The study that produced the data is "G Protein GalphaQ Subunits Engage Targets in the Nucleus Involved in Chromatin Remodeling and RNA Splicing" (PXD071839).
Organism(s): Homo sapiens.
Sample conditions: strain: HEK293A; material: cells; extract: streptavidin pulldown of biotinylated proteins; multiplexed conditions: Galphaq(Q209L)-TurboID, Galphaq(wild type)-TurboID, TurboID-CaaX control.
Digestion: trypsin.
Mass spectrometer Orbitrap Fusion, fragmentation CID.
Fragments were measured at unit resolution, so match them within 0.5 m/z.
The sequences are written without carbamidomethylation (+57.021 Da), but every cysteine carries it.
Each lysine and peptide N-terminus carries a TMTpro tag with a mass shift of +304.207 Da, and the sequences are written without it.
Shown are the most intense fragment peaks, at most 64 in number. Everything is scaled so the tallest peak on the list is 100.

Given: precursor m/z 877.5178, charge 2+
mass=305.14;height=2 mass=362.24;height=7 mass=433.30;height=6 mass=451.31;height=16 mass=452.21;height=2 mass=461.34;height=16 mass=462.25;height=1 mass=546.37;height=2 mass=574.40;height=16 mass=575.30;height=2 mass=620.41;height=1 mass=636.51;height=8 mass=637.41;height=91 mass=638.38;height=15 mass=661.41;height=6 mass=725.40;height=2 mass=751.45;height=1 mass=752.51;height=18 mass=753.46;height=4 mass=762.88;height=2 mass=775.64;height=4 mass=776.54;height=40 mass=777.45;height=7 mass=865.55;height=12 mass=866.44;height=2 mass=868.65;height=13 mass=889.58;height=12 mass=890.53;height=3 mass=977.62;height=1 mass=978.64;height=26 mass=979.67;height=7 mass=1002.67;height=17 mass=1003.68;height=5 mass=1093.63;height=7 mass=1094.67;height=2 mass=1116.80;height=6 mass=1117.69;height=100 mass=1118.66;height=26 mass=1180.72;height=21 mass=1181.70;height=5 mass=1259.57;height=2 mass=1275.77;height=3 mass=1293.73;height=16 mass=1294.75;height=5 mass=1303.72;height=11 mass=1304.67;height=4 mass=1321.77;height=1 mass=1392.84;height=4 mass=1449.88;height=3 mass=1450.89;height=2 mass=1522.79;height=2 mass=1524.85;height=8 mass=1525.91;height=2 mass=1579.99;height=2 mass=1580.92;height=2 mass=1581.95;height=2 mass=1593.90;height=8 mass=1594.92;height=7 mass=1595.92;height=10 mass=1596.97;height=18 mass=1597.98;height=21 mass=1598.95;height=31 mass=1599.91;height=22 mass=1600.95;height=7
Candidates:
- GVISDILDWK	99%
Molecular formula: C69[13C]14H134N14[15N]4O22; Theoretical neutral mass: 1753.0271 Da; Precursor error: -3.5 ppm; Explained intensity: 74%; Organism: Homo sapiens; Residues whose order the peaks leave open: none
Peak identities:
362.24,b1
451.31,y1
452.21,y1 M+1
461.34,b2
462.25,b2 M+1
574.40,b3
575.30,b3 M+1
620.41,y2-NH3
637.41,y2
638.38,y2 M+1
661.41,b4
752.51,y3
753.46,y3 M+1
776.54,b5
777.45,b5 M+1
865.55,y4
866.44,y4 M+1
868.65,parent-H2O^2+
889.58,b6
890.53,b6 M+1
978.64,y5
979.67,y5 M+1
1002.67,b7
1003.68,b7 M+1
1093.63,y6
1094.67,y6 M+1
1117.69,b8
1118.66,b8 M+1
1180.72,y7
1181.70,y7 M+1
1293.73,y8
1294.75,y8 M+1
1303.72,b9
1304.67,b9 M+1
1392.84,y9